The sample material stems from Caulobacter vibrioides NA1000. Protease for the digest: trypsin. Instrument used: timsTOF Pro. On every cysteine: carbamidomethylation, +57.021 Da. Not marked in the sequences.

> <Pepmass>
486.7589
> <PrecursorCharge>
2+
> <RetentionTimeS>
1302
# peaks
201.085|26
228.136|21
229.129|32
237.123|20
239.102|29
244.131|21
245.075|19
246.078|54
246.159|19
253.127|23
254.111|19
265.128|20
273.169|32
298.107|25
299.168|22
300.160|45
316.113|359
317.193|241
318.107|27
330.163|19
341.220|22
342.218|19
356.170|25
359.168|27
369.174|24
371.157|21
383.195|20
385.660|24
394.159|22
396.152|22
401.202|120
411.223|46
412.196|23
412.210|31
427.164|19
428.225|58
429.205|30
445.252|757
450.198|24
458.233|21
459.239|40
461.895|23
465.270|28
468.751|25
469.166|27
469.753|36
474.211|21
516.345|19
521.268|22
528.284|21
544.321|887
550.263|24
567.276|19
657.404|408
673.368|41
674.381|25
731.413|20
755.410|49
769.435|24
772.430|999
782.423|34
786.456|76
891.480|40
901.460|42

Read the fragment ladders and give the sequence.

The precursor m/z of 486.7589 at charge 2+ translates to a neutral mass of 971.503 Da.

y ladder from the C-terminus, baseline water + proton = 19.018:
y2 246.159: +227.141 = a gap that may be A + R, or L/I + N, or Q + V (this step gives no order)
y3 317.193: +71.034 = A
y4 445.252: +128.059 = Q
y5 544.321: +99.069 = V
y6 657.404: +113.083 = L/I
y7 772.430: +115.026 = D
y8 901.460: +129.030 = E
How far from the last y ion to MH+? 71.05 = A

The b ions, taken from the N-terminus, build up from a proton (1.007):
b2 201.085: +200.078 = a gap that may be A + E (this step gives no order)
b3 316.113: +115.028 = D
b4 429.205: +113.092 = L/I

That gives AEDLVQA[gap 227.141]; these steps do not settle the rest. L stands for leucine or isoleucine, which have the same mass.

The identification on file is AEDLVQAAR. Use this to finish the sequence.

The gap of 227.141 is AR, calculated 227.138.
Its calculated mass is 971.504 Da, and the precursor gives 971.503.

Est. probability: 0.99
Labelled peaks:
246.159 → y2
317.193 → y3
445.252 → y4
544.321 → y5
657.404 → y6
772.430 → y7
901.460 → y8
201.085 → b2
316.113 → b3
429.205 → b4
229.129 → y2-NH3
428.225 → y4-NH3
755.410 → y7-NH3
298.107 → b3-H2O
401.202 → a4
228.136 → internal-VQ
245.075 → internal-ED
299.168 → internal-VQA
341.220 → internal-LVQ